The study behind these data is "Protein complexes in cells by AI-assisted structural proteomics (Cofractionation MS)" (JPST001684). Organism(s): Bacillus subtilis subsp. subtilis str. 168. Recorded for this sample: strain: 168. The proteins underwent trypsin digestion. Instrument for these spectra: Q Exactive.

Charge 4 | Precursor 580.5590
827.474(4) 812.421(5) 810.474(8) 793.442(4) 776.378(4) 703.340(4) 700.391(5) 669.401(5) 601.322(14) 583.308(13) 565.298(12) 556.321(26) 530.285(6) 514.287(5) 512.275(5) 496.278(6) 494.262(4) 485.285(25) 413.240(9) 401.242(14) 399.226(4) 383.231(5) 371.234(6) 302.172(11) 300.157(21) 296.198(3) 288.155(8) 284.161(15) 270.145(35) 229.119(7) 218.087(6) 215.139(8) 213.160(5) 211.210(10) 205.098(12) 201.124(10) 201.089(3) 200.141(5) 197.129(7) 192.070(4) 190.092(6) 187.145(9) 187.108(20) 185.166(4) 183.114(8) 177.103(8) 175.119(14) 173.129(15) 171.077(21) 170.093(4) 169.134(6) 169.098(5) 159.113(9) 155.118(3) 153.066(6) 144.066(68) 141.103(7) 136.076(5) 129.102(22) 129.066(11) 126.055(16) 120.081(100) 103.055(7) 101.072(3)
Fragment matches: 175.119 = y1 +R, 485.285 = y5, 556.321 = y6 +A, 669.401 = y7 +I, 703.340 = y15^2, 205.098 = b2 +FG, 776.378 = b16^2, 177.103 = a2, 120.081 = F immonium
Likeliest peptide: FGAGNILLKPASEGTGVIAGGPVR, carrying a calcium ion in place of two protons (+37.947 Da) at an undetermined site (low)
Precursor neutral mass: 2318.207 Da